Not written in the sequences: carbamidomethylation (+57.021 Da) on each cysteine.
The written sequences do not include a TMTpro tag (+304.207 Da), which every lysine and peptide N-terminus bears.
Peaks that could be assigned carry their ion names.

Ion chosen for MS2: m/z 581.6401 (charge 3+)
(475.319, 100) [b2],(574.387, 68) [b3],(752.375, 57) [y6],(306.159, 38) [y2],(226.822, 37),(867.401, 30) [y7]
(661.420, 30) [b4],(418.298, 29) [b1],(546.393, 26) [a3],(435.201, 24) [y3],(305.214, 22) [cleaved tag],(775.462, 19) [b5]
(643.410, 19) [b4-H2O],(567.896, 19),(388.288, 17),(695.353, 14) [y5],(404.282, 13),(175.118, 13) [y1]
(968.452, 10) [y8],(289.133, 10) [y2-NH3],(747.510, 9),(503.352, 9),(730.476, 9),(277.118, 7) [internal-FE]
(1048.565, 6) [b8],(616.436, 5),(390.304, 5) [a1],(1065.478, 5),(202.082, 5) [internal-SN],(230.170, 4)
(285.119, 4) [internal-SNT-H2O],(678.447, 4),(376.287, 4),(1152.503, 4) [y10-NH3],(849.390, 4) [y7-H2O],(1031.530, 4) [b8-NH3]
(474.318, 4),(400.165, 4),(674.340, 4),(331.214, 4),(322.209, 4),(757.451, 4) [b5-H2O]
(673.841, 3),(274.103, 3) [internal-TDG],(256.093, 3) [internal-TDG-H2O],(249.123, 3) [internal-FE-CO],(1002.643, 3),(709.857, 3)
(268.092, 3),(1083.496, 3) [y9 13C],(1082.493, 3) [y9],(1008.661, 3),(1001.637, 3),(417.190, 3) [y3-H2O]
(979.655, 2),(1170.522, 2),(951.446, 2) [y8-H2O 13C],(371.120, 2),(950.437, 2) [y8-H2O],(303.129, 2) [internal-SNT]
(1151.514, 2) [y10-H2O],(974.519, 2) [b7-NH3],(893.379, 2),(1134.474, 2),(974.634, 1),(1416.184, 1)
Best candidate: LGVSNTDGLFEMR
Reliability: almost certain, 99%
Mods: only the fixed ones | Error: -0.5 ppm | Matched intensity: 76% | Bond coverage: 11 of 12 | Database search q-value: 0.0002 | Protein match: Membrane protein insertase YidC (yidC, Q6MGL3) | Measured neutral mass: 1741.898 Da | Order not fixed by the main ion series: L9-F10

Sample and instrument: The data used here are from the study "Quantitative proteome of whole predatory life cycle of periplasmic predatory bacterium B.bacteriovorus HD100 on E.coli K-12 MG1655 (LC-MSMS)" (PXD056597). Taxon: Bdellovibrio bacteriovorus HD100. Recorded for this sample: strain: HD100 and K-12 MG1655; material: cell pellet; genotype: wild type; medium: Ca/HEPES buffer. Digestion was done with trypsin. What were the spectra measured on? Orbitrap Fusion Lumos.